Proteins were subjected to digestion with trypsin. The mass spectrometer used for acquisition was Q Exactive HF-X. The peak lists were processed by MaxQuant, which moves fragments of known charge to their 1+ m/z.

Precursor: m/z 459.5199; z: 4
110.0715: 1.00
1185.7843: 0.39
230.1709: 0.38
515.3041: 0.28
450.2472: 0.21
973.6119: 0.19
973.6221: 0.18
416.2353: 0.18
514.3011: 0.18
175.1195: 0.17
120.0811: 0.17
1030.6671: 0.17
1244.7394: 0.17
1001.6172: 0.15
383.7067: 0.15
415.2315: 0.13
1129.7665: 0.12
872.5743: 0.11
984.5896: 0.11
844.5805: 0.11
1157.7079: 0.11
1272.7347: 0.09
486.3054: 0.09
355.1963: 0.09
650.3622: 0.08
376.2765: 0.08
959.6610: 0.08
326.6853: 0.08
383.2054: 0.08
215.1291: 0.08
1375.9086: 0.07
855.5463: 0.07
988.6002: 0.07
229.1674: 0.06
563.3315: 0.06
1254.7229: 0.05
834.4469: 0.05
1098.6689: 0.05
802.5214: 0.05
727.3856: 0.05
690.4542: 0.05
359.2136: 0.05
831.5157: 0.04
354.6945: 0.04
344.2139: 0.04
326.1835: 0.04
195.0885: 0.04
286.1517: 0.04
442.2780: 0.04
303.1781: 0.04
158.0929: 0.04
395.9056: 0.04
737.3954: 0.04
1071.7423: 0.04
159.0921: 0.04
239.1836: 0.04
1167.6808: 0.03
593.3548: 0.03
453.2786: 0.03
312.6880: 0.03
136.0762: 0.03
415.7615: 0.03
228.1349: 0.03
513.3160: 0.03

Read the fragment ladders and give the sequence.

Precursor m/z = 459.5199, charge = 4+, neutral mass = 1834.050 Da.

y series, C-terminal residue first, counted from water plus a proton (19.018):
y1 175.1195: +156.1017 = R
y2 303.1781: +128.0586 = Q
y3 450.2472: +147.0691 = F
y4 563.3315: +113.0843 = L/I
y5 650.3622: +87.0307 = S
y6 737.3954: +87.0332 = S
y7 834.4469: +97.0515 = P
Beyond the last y ion, up to the whole peptide (MH+): 1000.61 = an unassigned stretch

The b-ion series, read from the N-terminus, with a start of 1.007 (one proton):
b? 872.5743: +871.5670 = an unassigned stretch
b? 1001.6172: +129.0429 = E
b? 1098.6689: +97.0517 = P
b? 1272.7347: +174.0658 = a gap consistent with S + S

Combined: [871.5670 Da]EPSSLFQR. These steps give only the mass of each gap. Read L as L or I.

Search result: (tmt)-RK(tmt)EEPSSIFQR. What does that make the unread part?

871.5670: (tmt)-RK(tmt)E, 871.565 by calculation
Peptide mass: 1834.047 Da (calculated).

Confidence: 99%
What each peak is: {"230.1709": "tag ion", "450.2472": "y3", "973.6221": "a4", "175.1195": "y1", "120.0811": "immonium F", "1244.7394": "a7", "1001.6172": "b4", "872.5743": "b3", "984.5896": "b4-NH3", "844.5805": "a3", "1272.7347": "b7", "650.3622": "y5", "855.5463": "b3-NH3", "563.3315": "y4", "1254.7229": "b7-H2O", "834.4469": "y7", "1098.6689": "b5", "286.1517": "y2-NH3", "303.1781": "y2", "158.0929": "y1-NH3", "395.9056": "b6+++", "737.3954": "y6", "593.3548": "b6++"}